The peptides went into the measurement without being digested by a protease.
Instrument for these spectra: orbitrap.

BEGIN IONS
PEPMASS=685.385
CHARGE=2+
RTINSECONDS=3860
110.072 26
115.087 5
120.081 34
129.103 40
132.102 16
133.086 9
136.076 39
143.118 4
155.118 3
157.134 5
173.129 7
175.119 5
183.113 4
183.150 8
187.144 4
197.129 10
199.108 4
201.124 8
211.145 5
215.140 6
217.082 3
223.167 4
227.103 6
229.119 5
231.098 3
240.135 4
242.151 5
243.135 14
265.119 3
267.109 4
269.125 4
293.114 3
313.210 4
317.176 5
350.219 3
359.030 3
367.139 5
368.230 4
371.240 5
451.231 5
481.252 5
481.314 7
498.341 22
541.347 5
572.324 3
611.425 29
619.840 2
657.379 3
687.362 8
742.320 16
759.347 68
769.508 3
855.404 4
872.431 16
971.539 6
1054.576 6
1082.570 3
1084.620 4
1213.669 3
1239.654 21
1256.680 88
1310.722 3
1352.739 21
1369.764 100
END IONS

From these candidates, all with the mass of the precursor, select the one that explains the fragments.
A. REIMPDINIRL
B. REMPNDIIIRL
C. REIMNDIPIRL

Answer: C (REIMNDIPIRL). Matching the b and y ions to the spectrum gives 6 for A, 5 for B and 10 for C.

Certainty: 99%
Fragment matches: 1369.764: precursor | 759.347: b6 | 611.425: y5 | 498.341: y4 | 872.431: b7 | 742.320: b6-NH3 | 132.102: y1 | 481.314: y4-NH3 | 971.539: y8 | 1054.576: a9 | 371.240: a3 | 269.125: b2-NH3 | 1084.620: y9 | 855.404: b7-NH3 | 1213.669: y10 | 1082.570: b9 | 619.840: b10^2